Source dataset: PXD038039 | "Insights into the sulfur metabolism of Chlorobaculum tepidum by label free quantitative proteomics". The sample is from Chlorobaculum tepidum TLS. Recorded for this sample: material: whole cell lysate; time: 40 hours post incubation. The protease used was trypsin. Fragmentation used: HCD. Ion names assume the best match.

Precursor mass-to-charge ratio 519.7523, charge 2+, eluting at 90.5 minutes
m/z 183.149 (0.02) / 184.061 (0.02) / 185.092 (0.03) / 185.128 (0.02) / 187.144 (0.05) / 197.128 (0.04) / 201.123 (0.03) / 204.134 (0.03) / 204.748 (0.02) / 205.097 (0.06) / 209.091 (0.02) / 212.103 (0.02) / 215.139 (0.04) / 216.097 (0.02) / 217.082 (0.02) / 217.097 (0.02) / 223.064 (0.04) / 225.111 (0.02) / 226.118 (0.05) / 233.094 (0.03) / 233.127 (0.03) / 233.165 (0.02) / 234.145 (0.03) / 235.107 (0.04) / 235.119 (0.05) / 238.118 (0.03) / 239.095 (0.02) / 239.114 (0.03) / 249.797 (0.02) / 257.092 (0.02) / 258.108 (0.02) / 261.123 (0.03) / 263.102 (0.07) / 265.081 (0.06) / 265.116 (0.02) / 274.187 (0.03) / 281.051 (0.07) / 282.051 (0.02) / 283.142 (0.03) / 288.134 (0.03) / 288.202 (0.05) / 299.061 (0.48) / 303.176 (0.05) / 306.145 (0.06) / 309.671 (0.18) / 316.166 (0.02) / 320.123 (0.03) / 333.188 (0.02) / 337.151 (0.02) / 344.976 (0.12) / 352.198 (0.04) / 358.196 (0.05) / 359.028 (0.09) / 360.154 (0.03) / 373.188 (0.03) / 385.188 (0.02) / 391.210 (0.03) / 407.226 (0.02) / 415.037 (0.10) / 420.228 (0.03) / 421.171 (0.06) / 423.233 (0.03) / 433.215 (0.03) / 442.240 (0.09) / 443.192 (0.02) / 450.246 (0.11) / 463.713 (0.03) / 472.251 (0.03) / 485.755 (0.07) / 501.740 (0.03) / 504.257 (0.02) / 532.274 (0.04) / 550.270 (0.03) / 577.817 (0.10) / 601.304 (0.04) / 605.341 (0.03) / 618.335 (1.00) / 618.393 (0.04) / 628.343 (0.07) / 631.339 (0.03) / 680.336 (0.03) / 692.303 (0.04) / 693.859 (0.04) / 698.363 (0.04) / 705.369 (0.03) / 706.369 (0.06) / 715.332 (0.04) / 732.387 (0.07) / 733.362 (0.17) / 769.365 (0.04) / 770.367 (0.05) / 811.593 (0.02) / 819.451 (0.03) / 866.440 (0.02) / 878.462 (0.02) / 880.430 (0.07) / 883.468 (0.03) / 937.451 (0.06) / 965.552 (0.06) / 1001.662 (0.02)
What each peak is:
b3-18 288.134
y3 303.176
b3 306.145
y6^2 309.671
internal PAF 316.166
internal GFD 320.123
internal FDP 360.154
internal PAFG 373.188
b4 421.171
y4-17 433.215
y4 450.246
y5-17 504.257
y6-17 601.304
y6 618.335
y7 733.362
y8 880.430
y9 937.451
What it could be: {"TGFDPAFGAR": "85%"}
Modifications: none | Molecular formula: C47H67N13O14 | Calculated monoisotopic mass: 1037.4930 Da | Precursor error: -2.9 ppm | Bonds covered: 6 of 9 | Precursor neutral mass: 1037.490 Da
Likely co-fragmented peptide: RSDIENITVEEVR (3+), giving y2 274.187, b4 472.251, y4 532.274, y5 631.339, b6 715.332, y6 732.387